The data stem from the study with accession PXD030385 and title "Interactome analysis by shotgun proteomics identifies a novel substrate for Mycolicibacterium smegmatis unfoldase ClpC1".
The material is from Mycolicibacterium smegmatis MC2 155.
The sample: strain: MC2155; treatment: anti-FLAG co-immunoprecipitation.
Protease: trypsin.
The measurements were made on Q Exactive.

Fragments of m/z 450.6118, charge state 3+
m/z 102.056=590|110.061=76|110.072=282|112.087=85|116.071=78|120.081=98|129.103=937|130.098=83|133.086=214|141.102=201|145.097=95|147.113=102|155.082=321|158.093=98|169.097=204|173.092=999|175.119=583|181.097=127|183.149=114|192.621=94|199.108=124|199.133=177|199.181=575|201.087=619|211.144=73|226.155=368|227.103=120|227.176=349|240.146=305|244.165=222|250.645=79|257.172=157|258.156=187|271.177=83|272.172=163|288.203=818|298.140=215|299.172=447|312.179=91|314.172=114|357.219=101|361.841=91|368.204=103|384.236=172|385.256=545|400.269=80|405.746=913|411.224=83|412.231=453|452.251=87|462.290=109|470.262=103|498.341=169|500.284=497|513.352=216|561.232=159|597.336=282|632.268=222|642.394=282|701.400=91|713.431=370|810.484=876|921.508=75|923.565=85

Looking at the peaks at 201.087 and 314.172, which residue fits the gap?
A residue mass of 113.084, that of leucine or isoleucine (L/I), matches the observed gap of 113.085.

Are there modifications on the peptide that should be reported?
No.

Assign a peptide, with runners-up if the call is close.
AELIIPAELKPR
Certainty: almost certain, 99%

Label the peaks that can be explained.
175.119 [y1], 272.172 [y2], 400.269 [y3], 513.352 [y4], 642.394 [y5], 713.431 [y6], 357.219 [y6^2], 810.484 [y7], 405.746 [y7^2], 923.565 [y8], 462.290 [y8^2], 201.087 [b2], 314.172 [b3], 158.093 [y1-NH3], 173.092 [a2], 298.140 [int PAE], 411.224 [int IPAE], 102.056 [imm(E)], 112.087 [imm(R-NH3)]

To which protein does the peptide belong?
Phosphoserine aminotransferase (serC, A0R429), residues 2 to 13.

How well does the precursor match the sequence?
The mass error is +4.2 ppm, as the calculated m/z is 450.6099.

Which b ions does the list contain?
b2 and b3.